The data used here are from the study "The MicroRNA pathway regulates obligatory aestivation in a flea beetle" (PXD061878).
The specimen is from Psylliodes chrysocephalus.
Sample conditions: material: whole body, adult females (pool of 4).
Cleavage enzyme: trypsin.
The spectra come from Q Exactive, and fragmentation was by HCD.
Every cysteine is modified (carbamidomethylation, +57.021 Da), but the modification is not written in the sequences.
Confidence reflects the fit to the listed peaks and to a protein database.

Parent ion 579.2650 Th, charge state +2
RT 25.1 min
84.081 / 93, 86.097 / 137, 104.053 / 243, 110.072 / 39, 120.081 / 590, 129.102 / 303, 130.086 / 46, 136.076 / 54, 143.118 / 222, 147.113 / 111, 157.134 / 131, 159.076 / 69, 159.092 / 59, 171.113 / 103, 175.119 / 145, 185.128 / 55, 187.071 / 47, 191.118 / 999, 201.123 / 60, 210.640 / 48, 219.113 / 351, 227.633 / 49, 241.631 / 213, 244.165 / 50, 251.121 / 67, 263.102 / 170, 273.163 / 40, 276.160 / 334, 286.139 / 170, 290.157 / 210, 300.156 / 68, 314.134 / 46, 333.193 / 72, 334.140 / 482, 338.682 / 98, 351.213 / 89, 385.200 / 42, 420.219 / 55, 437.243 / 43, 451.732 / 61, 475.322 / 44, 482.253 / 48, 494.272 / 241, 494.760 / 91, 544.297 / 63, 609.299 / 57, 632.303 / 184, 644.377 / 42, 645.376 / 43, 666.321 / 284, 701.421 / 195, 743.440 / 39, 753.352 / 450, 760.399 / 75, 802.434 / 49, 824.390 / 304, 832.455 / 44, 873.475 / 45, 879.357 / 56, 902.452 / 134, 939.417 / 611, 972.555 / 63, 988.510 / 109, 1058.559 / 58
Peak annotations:
- Imm-F, 120.081
- Imm-Y, 136.076
- AS internal, 159.076
- y1, 175.119
- DA internal, 187.071
- a2, 191.118
- b2, 219.113
- FD internal, 263.102
- b3, 334.140
- y4, 494.272
- y5, 609.299
- y6, 666.321
- y7, 753.352
- y8, 824.390
- y9, 939.417
Best candidate: AFDASGN(+0.98)GYVR (99%)
Modified residues: deamidation on N7; Formula: C50H72N14O18; Calculated mass: 1156.5149 Da; Error: +0.5 ppm; Intensity explained: 51%; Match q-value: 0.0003; From protein: Fatty acid synthase (PSYICH_LOCUS15116, A0A9P0DBQ1); Species: Psylliodes chrysocephalus; Observed mass: 1156.515 Da